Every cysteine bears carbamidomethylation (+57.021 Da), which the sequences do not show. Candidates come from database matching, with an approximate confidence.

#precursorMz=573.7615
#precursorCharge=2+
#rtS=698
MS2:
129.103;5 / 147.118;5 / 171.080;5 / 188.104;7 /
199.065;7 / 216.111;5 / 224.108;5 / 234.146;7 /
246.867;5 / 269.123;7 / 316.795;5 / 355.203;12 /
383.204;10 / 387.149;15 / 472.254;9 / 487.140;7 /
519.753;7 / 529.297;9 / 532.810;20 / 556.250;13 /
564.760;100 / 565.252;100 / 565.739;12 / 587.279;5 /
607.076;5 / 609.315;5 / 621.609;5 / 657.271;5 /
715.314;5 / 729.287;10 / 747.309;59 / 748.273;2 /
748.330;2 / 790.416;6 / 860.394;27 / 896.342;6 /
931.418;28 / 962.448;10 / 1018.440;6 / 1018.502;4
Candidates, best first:
* QSALCDTHSK (99%)
Modified residues: only the fixed ones
Bonds covered: 6 of 9
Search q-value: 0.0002
Measured neutral mass: 1145.508 Da
Ion assignments: y2 234.146, y4 472.254, y5 587.279, y6 747.309, y7 860.394, y8 931.418, y1-H2O 129.103, y6-H2O 729.287, b3-H2O 269.123, b6-H2O 657.271, b8-NH3 896.342, a2 188.104, precursor-H2O++ 564.760, precursor-NH3++ 565.252

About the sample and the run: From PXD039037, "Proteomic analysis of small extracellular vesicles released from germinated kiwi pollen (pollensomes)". Material from Actinidia chinensis was analysed. Experimental condition: material: extracellular vesicles from pollen; treatment: germinated pollen; medium: germination medium (10% sucrose, boric acid, calcium nitrate). Cleaved with trypsin. Tandem mass spectra were obtained on TripleTOF 6600.